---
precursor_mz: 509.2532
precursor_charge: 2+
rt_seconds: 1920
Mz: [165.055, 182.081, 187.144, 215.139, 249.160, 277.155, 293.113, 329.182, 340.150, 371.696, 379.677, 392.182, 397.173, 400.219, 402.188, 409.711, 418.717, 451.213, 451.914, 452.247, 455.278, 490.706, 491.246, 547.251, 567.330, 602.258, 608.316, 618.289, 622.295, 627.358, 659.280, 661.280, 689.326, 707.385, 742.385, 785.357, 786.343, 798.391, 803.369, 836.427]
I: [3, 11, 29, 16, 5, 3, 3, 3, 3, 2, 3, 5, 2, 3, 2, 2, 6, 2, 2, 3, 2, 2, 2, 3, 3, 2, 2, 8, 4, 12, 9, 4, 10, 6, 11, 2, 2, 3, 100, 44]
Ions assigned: 182.081 is y1, 547.251 is y4, 618.289 is y5, 689.326 is y6, 803.369 is y7, 402.188 is y7^2, 215.139 is b2, 329.182 is b3, 400.219 is b4, 608.316 is b6, 707.385 is b7, 836.427 is b8, 418.717 is b8^2, 293.113 is y2-H2O, 392.182 is y3-H2O, 785.357 is y7-H2O, 786.343 is y7-NH3, 409.711 is b8-H2O^2, 187.144 is a2
Candidate: TINAAHVEY, 99%
Formula: C45H68N12O15 | Calculated mass: 1016.4927 Da | Error: -0.8 ppm | Bonds covered: 7 of 8 | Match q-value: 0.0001 | Precursor neutral mass: 1016.492 Da | Stretches of unproven order: T1-I2

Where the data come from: The sample under study is from Homo sapiens. The sample: material: CD34-enriched hematopoietic progenitor cells from mobilized blood; clinical group: benign (no hematological malignancy); extract: HLA class I peptides (W6/32 immunoaffinity); method: nano-LC-MS/MS, Orbitrap Fusion Lumos, CID, positive. The peptides were measured without protease digestion. Fragmentation = CID.